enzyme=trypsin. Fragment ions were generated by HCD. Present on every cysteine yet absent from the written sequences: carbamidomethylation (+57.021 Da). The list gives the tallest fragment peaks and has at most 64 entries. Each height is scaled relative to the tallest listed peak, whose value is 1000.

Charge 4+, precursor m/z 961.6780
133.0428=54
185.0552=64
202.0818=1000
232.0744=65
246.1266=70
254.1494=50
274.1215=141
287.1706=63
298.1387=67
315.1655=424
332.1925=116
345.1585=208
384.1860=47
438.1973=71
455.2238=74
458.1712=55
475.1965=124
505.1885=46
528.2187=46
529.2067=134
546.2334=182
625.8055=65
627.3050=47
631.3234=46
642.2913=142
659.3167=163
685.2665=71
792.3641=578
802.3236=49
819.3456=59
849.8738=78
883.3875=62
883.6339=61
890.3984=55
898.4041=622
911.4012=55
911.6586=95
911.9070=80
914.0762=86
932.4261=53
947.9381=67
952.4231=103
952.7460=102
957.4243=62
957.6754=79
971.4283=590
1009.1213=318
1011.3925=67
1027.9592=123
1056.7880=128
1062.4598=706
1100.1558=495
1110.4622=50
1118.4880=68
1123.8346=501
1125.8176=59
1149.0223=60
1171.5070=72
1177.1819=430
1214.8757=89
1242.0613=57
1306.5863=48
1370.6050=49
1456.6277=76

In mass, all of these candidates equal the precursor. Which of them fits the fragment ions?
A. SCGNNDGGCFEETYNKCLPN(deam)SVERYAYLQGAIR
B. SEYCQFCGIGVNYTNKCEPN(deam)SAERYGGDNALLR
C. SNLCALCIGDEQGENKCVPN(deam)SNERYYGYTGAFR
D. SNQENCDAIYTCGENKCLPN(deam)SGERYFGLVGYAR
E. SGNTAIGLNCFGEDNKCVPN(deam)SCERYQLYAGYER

Answer: C

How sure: highly likely, 95%
Labelled peaks: 133.0428 -> imm. C(cam), 185.0552 -> b2-NH3, 202.0818 -> b2, 232.0744 -> internal CA, 246.1266 -> internal LC-CO, 274.1215 -> internal LC, 287.1706 -> a3, 298.1387 -> b3-NH3, 315.1655 -> b3, 345.1585 -> internal LCA, 458.1712 -> b4-NH3, 475.1965 -> b4, 505.1885 -> internal CALC, 528.2187 -> b5-H2O, 529.2067 -> b5-NH3, 546.2334 -> b5, 627.3050 -> y10 2+, 631.3234 -> a6, 642.2913 -> b6-NH3, 659.3167 -> b6, 792.3641 -> y13 2+, 802.3236 -> b7-NH3, 819.3456 -> b7, 849.8738 -> y14 2+, 898.4041 -> y15 2+, 911.4012 -> y31 4+, 911.6586 -> y31 4+ isotope, 911.9070 -> y31 4+ 2nd isotope, 914.0762 -> y23 3+, 932.4261 -> b8, 947.9381 -> y16 2+, 952.4231 -> y24 3+, 957.4243 -> precursor-NH3 4+, 957.6754 -> precursor-NH3 4+ isotope, 971.4283 -> y25 3+, 1009.1213 -> y26 3+, 1027.9592 -> y17 2+, 1062.4598 -> y27 3+, 1100.1558 -> y28 3+, 1123.8346 -> y29 3+, 1149.0223 -> y19 2+, 1177.1819 -> y30 3+, 1214.8757 -> y31 3+, 1242.0613 -> y21 2+, 1370.6050 -> y23 2+, 1456.6277 -> y25 2+